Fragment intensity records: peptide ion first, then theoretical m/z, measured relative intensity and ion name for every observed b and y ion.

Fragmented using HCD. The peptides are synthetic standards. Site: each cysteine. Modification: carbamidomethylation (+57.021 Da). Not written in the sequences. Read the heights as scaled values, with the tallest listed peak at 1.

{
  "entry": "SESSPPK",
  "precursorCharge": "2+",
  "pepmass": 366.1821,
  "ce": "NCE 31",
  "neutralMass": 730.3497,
  "masses": [147.11, 217.08, 244.17, 341.22, 428.25, 515.28, 644.33],
  "heights": [0.11, 0.28, 0.29, 1.00, 0.09, 0.28, 0.02],
  "assignment": ["y1", "b2", "y2", "y3", "y4", "y5", "y6"]
}

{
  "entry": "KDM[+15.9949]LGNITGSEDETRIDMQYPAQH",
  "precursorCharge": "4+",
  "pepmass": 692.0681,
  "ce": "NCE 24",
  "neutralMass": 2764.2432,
  "masses": [156.08, 226.62, 284.14, 394.70, 445.23, 452.23, 504.25, 615.29, 626.28, 631.29, 659.96, 675.31, 680.33, 743.35, 744.85, 772.02, 788.40, 802.36, 866.88, 889.44, 910.40, 938.91, 946.44, 946.47, 989.41, 989.43, 1011.96, 1075.99],
  "heights": [0.65, 0.19, 0.05, 0.13, 0.32, 1.00, 0.04, 0.30, 0.08, 0.04, 0.21, 0.44, 0.17, 0.05, 0.07, 0.08, 0.40, 0.49, 0.16, 0.13, 0.20, 0.98, 0.14, 0.14, 0.46, 0.46, 0.13, 0.29],
  "assignment": ["y1", "y4 2+", "y2", "b7 2+", "b8 2+", "y4", "b4", "y5", "y16 3+", "b17 3+", "y17 3+", "b6", "y11 2+", "y6", "y12 2+", "b20 3+", "b7", "y13 2+", "y14 2+", "b8", "y15 2+", "y16 2+", "b17 2+", "b9", "y8", "y17 2+", "b18 2+", "b19 2+"]
}

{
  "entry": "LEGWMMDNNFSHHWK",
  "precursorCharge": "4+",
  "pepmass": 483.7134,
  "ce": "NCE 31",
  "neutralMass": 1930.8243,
  "masses": [147.11, 243.13, 300.16, 333.19, 347.67, 421.21, 470.25, 478.23, 486.23, 535.25, 592.77, 607.31, 617.28, 658.29, 694.34, 723.81, 841.41, 955.45, 1069.50, 1184.52],
  "heights": [0.21, 0.30, 0.16, 0.37, 0.02, 0.07, 0.26, 0.14, 0.11, 0.31, 1.00, 0.14, 0.20, 0.55, 0.33, 0.13, 0.17, 0.10, 0.02, 0.03],
  "assignment": ["y1", "b2", "b3", "y2", "y5 2+", "y6 2+", "y3", "y7 2+", "b4", "y8 2+", "y9 2+", "y4", "b5", "y10 2+", "y5", "y11 2+", "y6", "y7", "y8", "y9"]
}

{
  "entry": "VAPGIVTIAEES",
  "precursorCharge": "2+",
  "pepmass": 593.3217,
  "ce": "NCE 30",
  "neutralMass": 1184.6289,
  "masses": [106.05, 171.11, 235.09, 268.17, 325.19, 364.14, 435.17, 438.27, 537.34, 548.26, 638.39, 649.30, 751.47, 822.51, 951.55, 1015.53],
  "heights": [0.94, 0.45, 0.71, 1.00, 0.31, 0.25, 0.40, 0.74, 0.43, 0.15, 0.24, 0.16, 0.30, 0.22, 0.14, 0.11],
  "assignment": ["y1", "b2", "y2", "b3", "b4", "y3", "y4", "b5", "b6", "y5", "b7", "y6", "b8", "b9", "b10", "y10"]
}

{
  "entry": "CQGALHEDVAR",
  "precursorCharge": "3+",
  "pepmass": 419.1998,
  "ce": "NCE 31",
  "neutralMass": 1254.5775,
  "masses": [173.12, 175.12, 246.16, 289.10, 334.15, 345.22, 346.12, 363.68, 398.67, 417.16, 420.22, 455.74, 456.19, 460.25, 484.25, 530.24, 548.28, 589.29, 667.30, 726.35, 839.44, 910.47, 967.50],
  "heights": [0.01, 0.22, 0.11, 0.12, 0.04, 0.38, 0.06, 1.00, 0.01, 0.09, 0.30, 0.11, 0.01, 0.44, 0.71, 0.04, 0.03, 0.98, 0.01, 0.42, 0.06, 0.01, 0.01],
  "assignment": ["y3 2+", "y1", "y2", "b2", "b6 2+", "y3", "b3", "y6 2+", "b7 2+", "b4", "y7 2+", "y8 2+", "b8 2+", "y4", "y9 2+", "b5", "y10 2+", "y5", "b6", "y6", "y7", "y8", "y9"]
}

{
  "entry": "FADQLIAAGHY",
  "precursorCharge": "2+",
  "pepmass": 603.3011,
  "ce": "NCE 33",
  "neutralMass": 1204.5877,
  "masses": [182.08, 219.11, 319.14, 334.14, 376.16, 436.73, 447.20, 462.20, 518.24, 575.28, 631.32, 688.37, 744.40, 759.40, 872.46, 987.49, 1058.53],
  "heights": [0.04, 0.53, 0.54, 0.30, 0.47, 0.01, 0.51, 0.22, 1.00, 0.15, 0.87, 0.02, 0.43, 0.01, 0.09, 0.34, 0.11],
  "assignment": ["y1", "b2", "y2", "b3", "y3", "y8 2+", "y4", "b4", "y5", "b5", "y6", "b6", "y7", "b7", "y8", "y9", "y10"]
}

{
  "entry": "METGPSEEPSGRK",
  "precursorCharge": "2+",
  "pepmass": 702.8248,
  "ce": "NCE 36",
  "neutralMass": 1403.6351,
  "masses": [261.09, 493.75, 522.26, 544.32, 673.36, 802.41, 889.44, 986.49, 1043.51, 1144.56],
  "heights": [0.54, 0.47, 0.42, 1.00, 0.29, 0.34, 0.23, 0.54, 0.50, 0.49],
  "assignment": ["b2", "y9 2+", "y10 2+", "y5", "y6", "y7", "y8", "y9", "y10", "y11"]
}

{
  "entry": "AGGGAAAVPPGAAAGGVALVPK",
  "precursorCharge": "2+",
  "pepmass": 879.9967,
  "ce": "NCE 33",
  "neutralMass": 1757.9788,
  "masses": [129.07, 147.11, 186.09, 243.11, 244.17, 314.15, 343.23, 385.18, 456.22, 554.33, 555.29, 602.86, 652.34, 740.47, 749.39, 811.50, 1010.60, 1107.65, 1204.70, 1303.77],
  "heights": [0.01, 0.06, 0.04, 0.08, 0.32, 0.27, 0.03, 0.58, 0.68, 0.03, 0.22, 0.30, 0.05, 0.03, 0.27, 0.02, 0.05, 0.05, 1.00, 0.05],
  "assignment": ["b2", "y1", "b3", "b4", "y2", "b5", "y3", "b6", "b7", "y13 2+", "b8", "y14 2+", "b9", "y8", "b10", "y9", "y12", "y13", "y14", "y15"]
}